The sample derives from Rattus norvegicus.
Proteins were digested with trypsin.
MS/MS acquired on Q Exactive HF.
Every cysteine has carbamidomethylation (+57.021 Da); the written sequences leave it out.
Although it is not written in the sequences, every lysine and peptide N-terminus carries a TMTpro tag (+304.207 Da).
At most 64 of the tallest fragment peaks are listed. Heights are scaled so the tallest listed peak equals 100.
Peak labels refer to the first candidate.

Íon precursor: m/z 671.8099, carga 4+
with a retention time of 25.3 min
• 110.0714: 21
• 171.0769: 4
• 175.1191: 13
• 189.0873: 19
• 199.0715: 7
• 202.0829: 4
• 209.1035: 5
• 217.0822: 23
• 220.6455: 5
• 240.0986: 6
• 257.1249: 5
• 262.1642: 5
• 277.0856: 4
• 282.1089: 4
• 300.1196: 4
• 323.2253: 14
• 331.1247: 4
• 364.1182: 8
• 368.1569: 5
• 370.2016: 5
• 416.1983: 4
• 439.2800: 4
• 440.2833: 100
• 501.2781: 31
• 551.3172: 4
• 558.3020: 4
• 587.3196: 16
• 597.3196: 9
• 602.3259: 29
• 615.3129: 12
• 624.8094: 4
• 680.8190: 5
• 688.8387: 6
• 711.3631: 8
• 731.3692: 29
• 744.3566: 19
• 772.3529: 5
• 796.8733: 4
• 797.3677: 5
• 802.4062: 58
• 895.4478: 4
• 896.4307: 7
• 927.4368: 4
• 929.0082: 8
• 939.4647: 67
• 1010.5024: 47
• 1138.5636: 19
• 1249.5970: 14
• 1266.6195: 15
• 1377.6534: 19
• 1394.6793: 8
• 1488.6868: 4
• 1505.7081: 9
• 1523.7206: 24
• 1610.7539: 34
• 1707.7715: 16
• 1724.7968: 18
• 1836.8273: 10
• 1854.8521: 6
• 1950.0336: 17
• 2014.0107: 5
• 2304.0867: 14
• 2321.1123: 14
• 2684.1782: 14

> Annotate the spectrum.
110.0714,H immonium
175.1191,y1
189.0873,int SE-CO
199.0715,int SE-H2O
202.0829,int NS
209.1035,int AH
217.0822,int SE
257.1249,int QQ
277.0856,int EM[Oxidation]
331.1247,int ENS
501.2781,y4
602.3259,y5
624.8094,y11-H2O++
688.8387,y12-H2O++
731.3692,y6
796.8733,y14-H2O++
797.3677,y14-NH3++
802.4062,y7
896.4307,b5-CH4SO
939.4647,y8
1010.5024,y9
1138.5636,y10
1249.5970,y11-NH3
1266.6195,y11
1377.6534,y12-NH3
1394.6793,y12
1505.7081,y13-H2O
1523.7206,y13
1610.7539,y14
1707.7715,y15-NH3
1724.7968,y15
1836.8273,y16-NH3

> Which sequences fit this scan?
SEM[Oxidation]YENSEQQQAHAETPTQR
Match confidence: 99%
Competing matches: none

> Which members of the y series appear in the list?
y1, y4, y5, y6, y7, y8, y9, y10, y11, y12, y13, y14 and y15.

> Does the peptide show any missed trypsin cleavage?
Missed cleavages: none.

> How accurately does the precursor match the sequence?
0.0 ppm, based on a calculated m/z of 671.8099.